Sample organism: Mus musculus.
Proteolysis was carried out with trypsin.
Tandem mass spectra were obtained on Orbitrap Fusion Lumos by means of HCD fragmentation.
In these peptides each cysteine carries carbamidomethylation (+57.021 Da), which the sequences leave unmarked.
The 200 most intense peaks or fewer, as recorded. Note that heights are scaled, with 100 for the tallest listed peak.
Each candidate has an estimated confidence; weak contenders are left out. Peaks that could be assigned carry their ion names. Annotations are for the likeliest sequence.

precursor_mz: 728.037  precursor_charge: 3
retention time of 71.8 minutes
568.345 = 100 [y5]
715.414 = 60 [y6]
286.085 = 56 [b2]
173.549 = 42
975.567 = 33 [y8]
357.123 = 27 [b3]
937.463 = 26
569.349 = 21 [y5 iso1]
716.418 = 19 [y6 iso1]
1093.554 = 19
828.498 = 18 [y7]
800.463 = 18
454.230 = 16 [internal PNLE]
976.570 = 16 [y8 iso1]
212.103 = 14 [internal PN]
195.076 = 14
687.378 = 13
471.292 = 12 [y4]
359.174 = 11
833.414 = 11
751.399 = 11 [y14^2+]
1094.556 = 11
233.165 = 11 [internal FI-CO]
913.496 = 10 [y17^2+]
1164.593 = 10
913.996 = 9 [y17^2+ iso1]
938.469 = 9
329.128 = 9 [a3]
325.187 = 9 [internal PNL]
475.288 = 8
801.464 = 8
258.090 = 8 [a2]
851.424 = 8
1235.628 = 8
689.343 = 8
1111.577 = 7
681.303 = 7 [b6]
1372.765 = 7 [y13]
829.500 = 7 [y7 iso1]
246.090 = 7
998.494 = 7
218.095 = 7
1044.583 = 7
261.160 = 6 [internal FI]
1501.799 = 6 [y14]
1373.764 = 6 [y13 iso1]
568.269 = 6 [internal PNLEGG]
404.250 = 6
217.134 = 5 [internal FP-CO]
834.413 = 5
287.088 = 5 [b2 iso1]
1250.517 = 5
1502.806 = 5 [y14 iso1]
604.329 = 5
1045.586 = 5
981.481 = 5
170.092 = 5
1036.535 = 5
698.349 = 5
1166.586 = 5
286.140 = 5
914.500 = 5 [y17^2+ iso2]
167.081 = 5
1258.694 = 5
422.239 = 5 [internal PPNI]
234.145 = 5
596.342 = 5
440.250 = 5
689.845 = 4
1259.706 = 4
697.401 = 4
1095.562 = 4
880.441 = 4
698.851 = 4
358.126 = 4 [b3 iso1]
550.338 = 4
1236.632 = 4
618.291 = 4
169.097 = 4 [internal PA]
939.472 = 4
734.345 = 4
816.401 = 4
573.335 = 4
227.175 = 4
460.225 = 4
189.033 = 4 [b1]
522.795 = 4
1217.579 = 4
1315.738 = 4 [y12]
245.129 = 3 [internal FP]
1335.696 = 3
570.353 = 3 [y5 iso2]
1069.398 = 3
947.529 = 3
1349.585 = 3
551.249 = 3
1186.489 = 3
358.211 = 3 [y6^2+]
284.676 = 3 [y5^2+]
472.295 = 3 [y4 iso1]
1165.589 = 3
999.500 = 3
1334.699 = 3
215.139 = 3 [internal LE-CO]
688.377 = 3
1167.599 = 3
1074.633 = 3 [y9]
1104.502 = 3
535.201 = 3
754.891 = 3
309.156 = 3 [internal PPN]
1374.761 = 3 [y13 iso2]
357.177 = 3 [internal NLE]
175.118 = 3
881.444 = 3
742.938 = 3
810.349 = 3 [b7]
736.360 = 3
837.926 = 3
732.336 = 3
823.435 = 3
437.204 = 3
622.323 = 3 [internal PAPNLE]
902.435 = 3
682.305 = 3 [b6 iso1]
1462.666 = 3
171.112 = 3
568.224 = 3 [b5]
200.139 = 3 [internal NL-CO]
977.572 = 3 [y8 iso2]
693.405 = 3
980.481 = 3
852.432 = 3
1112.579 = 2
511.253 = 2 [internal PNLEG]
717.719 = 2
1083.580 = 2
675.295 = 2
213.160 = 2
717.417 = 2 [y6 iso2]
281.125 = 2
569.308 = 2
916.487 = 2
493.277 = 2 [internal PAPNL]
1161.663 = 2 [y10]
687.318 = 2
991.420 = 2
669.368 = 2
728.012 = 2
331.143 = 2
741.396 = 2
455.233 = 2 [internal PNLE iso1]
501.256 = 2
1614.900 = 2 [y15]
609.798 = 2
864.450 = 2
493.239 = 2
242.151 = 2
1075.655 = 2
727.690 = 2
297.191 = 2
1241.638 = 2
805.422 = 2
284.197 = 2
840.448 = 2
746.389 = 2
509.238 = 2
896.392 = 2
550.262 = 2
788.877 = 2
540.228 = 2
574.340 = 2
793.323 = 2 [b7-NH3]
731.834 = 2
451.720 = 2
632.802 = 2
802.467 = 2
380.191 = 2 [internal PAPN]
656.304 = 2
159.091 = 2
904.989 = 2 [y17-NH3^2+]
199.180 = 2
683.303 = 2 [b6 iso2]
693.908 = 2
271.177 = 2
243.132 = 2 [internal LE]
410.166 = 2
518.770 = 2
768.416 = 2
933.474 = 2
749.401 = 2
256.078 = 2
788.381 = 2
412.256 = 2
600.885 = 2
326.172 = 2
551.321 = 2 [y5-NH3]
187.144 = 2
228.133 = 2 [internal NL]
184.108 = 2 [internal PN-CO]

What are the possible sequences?
[Formyl]-CPAPNLEGGPSVFIFPPNIK, highly likely, 90%

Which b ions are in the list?
b1, b2, b3, b5, b6 and b7.

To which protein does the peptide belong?
Immunoglobulin heavy constant gamma 2B (Ighg2b, P01867), residues 117 to 136 (other genes whose proteins hold it: 2).

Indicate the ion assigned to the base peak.
m/z 568.345 corresponds to y5, i.e. the last 5 residues (PPNIK), charge 1+.

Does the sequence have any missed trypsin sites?
No, none.